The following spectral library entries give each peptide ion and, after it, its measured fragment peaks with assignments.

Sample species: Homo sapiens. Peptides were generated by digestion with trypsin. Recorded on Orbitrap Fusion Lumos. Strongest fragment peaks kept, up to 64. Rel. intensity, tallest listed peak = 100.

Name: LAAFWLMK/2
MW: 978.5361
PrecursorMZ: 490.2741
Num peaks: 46
103.857 5
110.071 18
111.438 5
120.080 30 immonium F
129.102 19 y1-H2O
130.085 9 y1-NH3
136.075 9
140.705 7
147.112 20 y1
157.133 81 a2
159.091 26 immonium W
175.119 22
178.194 26
183.149 15
185.128 59 b2
199.179 20
217.134 30
218.134 8
224.037 8
234.144 10
245.129 11 int(LM)
278.152 24 y2
300.167 10
322.187 20
334.155 14 int(FW)
391.237 23 y3
405.190 36 int(AFW)
459.246 47
475.049 9
518.277 17 int(AFWL)
572.329 47
577.316 27 y4
589.320 16
594.103 10
605.318 10
639.360 14
685.408 15
724.387 27 y5
733.405 13
734.409 31
754.385 30
792.418 12
795.419 100 y6
866.457 68 y7
879.445 13
881.471 23
Confidence in the match: almost certain, 99%

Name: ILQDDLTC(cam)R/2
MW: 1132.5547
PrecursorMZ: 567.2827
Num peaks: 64
110.071 2
130.086 1
131.117 3
136.075 1
147.112 1
159.091 2
173.128 1
175.118 8 y1
183.149 3
193.096 1
199.107 3
199.180 58 a2
211.143 2
216.098 1 int(QD-CO)
225.123 2
226.081 1
227.102 5
227.175 20 b2
242.149 8 int(LQ)
244.092 4 int(QD)
318.122 2 y2-NH3
335.149 10 y2
341.146 3
342.092 2
355.234 3 b3
357.174 2 int(LQD)
359.118 3 int(QDD)
404.188 2
419.172 2 y3-NH3
427.181 2
436.196 25 y3
436.682 3
445.195 26 y7-H2O^2
454.202 5 y7^2
454.695 1
455.178 2
472.204 2 int(LQDD)
493.227 3
501.735 2 y8-H2O^2
502.230 5 y8-NH3^2
510.741 24 y8^2
549.280 21 y4
556.225 2
558.772 1 p-NH3^2
560.623 1
647.402 1
664.307 27 y5
680.337 4
760.478 2
761.328 1 y6-H2O
779.333 62 y6
791.394 1
794.377 13
872.357 2
889.381 12 y7-H2O
890.367 26 y7-NH3
905.405 1
906.403 2
907.389 100 y7
923.417 12
934.384 2
985.436 3
1003.449 1 y8-NH3
1020.473 29 y8
Confidence in the match: almost certain, 99%

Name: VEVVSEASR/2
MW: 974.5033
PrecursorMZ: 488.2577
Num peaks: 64
102.054 4 immonium E
110.071 5
120.081 4
129.102 11
133.043 6
136.075 10
143.118 12
147.112 6
165.054 5
171.112 11
171.149 11 int(VV-CO)
173.128 15
175.119 16 y1
182.081 14
183.113 4
187.143 4
199.144 5 int(VV)
199.180 12
201.123 61 a2
215.085 4
215.138 4
223.155 5
229.118 98 b2
232.111 26
260.107 6
283.129 9
312.178 20
328.187 21 b3
333.188 10 y3
333.682 4
380.210 5
384.205 6
402.705 4
425.215 6
462.231 8 y4
549.262 68 y5
581.268 4
588.279 12
590.269 7
591.265 4
619.268 5
646.332 5
648.330 75 y6
661.330 8
691.315 15
694.350 7
699.310 7
716.337 28
725.386 5
747.398 100 y7
749.309 4
759.413 3
774.398 4
775.382 5
776.357 15
777.377 5
795.397 6
804.400 12
805.391 6
858.427 6 y8-H2O
861.411 8
862.404 4
875.430 6
876.439 26 y8
Confidence in the match: almost certain, 99%

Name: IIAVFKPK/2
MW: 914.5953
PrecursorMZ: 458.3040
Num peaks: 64
110.071 11
120.080 8 immonium F
129.102 35 y1-H2O
136.075 4
143.118 4 int(AV-CO)
147.112 3 y1
157.133 3 int(IA-CO)
171.112 5 int(AV)
175.119 10
181.108 2
183.149 4
185.128 4 int(IA)
187.107 28
199.180 91 a2
209.103 5
210.621 2
215.102 8
226.154 5 y2-H2O
227.175 26 b2
244.165 18 y2
246.158 2
247.165 2
260.155 4
266.160 2
273.160 3
276.170 42 int(FK)
284.197 3 int(IAV)
285.135 2
289.134 2
295.692 2
298.212 10 b3
306.160 2
309.692 3
315.179 17
318.181 9 int(AVF)
333.179 2
345.223 10 y6^2
350.697 10
372.261 8 y3
375.238 2 int(VFK)
395.203 2
401.763 3 y7^2
403.271 2
422.248 2
423.199 2
431.266 2 int(IAVF)
446.275 4 int(AVFK)
469.222 4
475.268 2
492.292 23
519.327 18 y4
521.318 4
543.327 2
570.269 7
589.380 2
618.395 16 y5
623.294 2
629.351 13
641.306 12
689.432 100 y6
700.386 18
754.390 4
802.514 14 y7
851.443 2
Confidence in the match: almost certain, 99%